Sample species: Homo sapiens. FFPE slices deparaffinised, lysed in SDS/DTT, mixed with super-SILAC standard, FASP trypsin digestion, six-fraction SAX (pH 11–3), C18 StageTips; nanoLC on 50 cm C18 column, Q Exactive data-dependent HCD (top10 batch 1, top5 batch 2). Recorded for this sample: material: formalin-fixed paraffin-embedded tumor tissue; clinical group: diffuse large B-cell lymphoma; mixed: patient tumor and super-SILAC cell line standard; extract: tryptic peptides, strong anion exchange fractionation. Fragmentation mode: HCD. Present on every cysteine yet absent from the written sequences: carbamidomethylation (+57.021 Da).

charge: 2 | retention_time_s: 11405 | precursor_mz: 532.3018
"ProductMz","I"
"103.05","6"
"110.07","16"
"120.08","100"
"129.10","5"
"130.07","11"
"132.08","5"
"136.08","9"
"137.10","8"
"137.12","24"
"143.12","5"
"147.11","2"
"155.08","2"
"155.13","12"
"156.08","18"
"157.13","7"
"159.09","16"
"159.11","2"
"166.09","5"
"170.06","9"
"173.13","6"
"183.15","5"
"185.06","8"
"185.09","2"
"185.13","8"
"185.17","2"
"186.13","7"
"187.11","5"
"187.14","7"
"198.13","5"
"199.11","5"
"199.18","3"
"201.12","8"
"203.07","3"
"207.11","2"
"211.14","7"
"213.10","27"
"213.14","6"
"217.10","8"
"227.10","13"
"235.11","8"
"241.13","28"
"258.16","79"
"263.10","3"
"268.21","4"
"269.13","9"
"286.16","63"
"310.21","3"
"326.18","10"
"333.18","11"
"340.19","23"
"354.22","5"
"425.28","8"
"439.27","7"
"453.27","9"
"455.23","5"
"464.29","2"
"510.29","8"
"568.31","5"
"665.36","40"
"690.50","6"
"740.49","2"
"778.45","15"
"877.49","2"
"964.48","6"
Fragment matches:
156.08: y1
213.10: y2
326.18: y3
439.27: y4
568.31: y5
665.36: y6
333.18: y6++
778.45: y7
286.16: b2
258.16: a2
183.15: int(IP-CO)
199.11: int(PE-CO)
211.14: int(IP)
227.10: int(PE)
310.21: int(VIP)
340.19: int(IPE)
453.27: int(IPEL)
110.07: imm. H
159.09: imm. W
Possible identities:
1) WVIPELIGH - almost certain, 99%
Modifications: none | Molecular formula: C52H78N12O12 | Intensity explained: 49% | From protein: Protein cornichon homolog 4 (CNIH4, Q9P003) | Protein positions: 47-55 | Taxon: Homo sapiens